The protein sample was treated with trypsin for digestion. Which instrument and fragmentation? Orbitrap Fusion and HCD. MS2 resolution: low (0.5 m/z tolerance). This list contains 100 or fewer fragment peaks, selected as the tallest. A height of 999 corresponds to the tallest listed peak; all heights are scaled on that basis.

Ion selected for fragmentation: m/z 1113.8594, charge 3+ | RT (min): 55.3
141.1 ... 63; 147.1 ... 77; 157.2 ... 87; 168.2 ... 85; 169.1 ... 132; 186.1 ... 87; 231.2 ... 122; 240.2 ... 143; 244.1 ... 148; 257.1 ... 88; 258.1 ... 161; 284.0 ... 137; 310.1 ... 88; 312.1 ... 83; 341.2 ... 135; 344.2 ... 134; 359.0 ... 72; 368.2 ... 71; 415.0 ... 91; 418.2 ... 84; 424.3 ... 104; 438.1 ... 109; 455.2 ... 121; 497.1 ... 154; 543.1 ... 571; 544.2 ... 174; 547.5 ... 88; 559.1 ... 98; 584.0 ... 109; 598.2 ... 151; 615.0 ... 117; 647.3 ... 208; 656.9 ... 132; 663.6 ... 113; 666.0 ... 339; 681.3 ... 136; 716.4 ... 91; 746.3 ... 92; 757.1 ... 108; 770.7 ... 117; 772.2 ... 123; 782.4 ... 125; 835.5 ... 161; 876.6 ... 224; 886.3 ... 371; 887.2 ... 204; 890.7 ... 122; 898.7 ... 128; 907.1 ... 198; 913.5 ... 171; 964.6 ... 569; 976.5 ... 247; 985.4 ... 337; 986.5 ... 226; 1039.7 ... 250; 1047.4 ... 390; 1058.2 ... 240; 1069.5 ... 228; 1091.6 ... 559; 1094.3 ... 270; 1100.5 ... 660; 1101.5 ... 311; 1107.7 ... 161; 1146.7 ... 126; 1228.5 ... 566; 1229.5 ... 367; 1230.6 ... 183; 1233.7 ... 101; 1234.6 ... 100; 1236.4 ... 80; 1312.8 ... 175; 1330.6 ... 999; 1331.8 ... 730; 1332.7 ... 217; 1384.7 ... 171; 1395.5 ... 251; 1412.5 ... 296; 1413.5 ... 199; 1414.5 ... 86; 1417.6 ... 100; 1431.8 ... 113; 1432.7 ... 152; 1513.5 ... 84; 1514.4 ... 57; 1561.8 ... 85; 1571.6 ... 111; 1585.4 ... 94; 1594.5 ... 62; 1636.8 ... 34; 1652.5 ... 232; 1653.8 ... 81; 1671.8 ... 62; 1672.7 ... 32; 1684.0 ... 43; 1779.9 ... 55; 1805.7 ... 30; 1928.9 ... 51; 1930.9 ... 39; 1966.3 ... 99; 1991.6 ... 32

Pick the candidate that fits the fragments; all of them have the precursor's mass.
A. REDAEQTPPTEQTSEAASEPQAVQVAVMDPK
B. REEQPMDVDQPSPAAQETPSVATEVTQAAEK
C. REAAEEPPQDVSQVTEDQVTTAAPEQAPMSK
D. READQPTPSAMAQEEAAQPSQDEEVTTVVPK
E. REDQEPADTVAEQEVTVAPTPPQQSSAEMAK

Choose B, REEQPMDVDQPSPAAQETPSVATEVTQAAEK. The number of matched b and y ions is 9 for A, 25 for B, 6 for C, 8 for D and 5 for E.

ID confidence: almost certain, 99%
Peaks accounted for: {"y1": 147.1, "a2 or y2-H2O": 258.1, "b3": 415.0, "y4": 418.2, "y8++": 438.1, "b4": 543.1, "b4 isotope": 544.2, "y6": 647.3, "y13++": 666.0, "y14++": 716.4, "y7": 746.3, "b7": 886.3, "b7 isotope": 887.2, "b16++": 890.7, "y19++": 964.6, "y9": 976.5, "b8": 985.4, "b8 isotope": 986.5, "y10": 1047.4, "b9": 1100.5, "b9 isotope": 1101.5, "b10": 1228.5, "b10 isotope": 1229.5, "y12": 1233.7, "y13": 1330.6, "y13 isotope": 1331.8, "b12-NH3": 1395.5, "b12": 1412.5, "b12 isotope": 1413.5, "y14": 1431.8, "y16-NH3": 1671.8, "y16-NH3 isotope": 1672.7, "b16": 1779.9}